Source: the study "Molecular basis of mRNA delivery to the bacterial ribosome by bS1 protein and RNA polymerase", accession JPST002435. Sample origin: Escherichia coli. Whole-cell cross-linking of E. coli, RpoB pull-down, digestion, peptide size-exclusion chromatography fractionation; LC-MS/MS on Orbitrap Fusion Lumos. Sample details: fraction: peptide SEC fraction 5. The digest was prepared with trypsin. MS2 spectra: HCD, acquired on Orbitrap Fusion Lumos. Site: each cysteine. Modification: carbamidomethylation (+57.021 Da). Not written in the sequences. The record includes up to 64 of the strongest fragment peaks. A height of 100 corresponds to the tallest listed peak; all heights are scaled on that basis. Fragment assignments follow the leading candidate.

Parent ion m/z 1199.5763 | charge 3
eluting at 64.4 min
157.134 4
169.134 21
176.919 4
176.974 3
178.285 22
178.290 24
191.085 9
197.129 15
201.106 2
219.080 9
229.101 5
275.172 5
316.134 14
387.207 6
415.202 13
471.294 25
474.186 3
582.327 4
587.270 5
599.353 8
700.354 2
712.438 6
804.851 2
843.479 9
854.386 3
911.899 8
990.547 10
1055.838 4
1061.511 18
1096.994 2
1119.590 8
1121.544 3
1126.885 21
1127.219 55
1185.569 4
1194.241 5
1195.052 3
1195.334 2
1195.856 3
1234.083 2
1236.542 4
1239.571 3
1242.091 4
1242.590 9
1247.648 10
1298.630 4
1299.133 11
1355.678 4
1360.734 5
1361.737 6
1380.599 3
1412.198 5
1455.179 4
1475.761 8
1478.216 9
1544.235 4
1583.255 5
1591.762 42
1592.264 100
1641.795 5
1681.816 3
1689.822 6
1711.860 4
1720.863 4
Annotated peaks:
275.172 y3
471.294 y5
599.353 y6
712.438 y7
843.479 y8
990.547 y9
1119.590 y10
1247.648 y11
1360.734 y12
1475.761 y13
1242.091 y23(2+)
1298.630 y24(2+)
1412.198 y26(2+)
1591.762 y29(2+)
1689.822 y31(2+)
1126.885 y31(3+)
219.080 b2
316.134 b3
415.202 b4
1239.571 b23(2+)
582.327 y6-NH3
1583.255 y29-NH3(2+)
191.085 a2
387.207 a4
474.186 int(PMMN)
587.270 int(PMMNI)
700.354 int(PMMNII)
1127.219 y31(3+) M+1
1242.590 y23(2+) M+1
1361.737 y12 M+1
1592.264 y29(2+) M+1
Peptide matches: {"SMPVPMMNIINGGEHADNNVDIQEFMIQPVGAK": "almost certain, 99%"}
Calculated monoisotopic mass: 3595.6932 Da; Precursor mass error: +3.9 ppm; Matched intensity: 66%; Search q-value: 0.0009; Source protein: Enolase (eno, P0A6Q1); Location: 145-177; Protein's organism: Escherichia coli; Precursor neutral mass: 3595.707 Da